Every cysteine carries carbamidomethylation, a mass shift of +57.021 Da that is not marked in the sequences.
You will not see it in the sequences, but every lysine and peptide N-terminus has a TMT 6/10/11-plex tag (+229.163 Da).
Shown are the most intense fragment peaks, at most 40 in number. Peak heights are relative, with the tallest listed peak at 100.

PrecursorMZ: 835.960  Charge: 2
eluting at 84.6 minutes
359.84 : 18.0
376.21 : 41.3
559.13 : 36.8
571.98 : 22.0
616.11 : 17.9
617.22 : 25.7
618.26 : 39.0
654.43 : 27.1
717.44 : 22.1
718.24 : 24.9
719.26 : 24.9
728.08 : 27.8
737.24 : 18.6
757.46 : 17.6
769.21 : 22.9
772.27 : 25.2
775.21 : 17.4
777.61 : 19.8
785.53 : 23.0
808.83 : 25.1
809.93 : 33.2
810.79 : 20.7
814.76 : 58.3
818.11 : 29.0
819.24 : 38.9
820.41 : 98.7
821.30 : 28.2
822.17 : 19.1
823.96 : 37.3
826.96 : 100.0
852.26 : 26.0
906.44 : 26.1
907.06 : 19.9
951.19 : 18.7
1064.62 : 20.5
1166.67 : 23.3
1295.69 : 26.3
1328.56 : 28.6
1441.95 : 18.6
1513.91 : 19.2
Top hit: LSEMESFLEK [99%]
Mods: only the fixed ones; Molecular formula: C69[13C]8H125N13[15N]2O23S; Monoisotopic mass: 1669.9003 Da; Share of listed intensity explained: 33%; Bond coverage: 7 of 9; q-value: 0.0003; Protein match: U3 small nucleolar ribonucleoprotein protein MPP10 (Mphosph10, Q810V0); Position in protein: 208-217; Order not shown by the fragments: S2-E3, M4-E5
Peak labels:
y1: 376.21
b3: 559.13
y3: 618.26
b5: 819.24
precursor-H2O²⁺: 826.96
y5: 852.26
b6: 906.44
b8: 1166.67
b9: 1295.69
y9: 1328.56

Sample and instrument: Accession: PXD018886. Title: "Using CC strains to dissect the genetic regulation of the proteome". In terms of species, the sample is from Mus musculus. Conditions of this sample: material: liver; strain: Collaborative Cross inbred strains (mixed); mixed: 10 Collaborative Cross mice of both sexes plus pooled reference channel. Protease for the digest: trypsin. Acquisition details: instrument Orbitrap Fusion Lumos, fragmentation CID. Expect fragment mass errors of up to 0.5 m/z.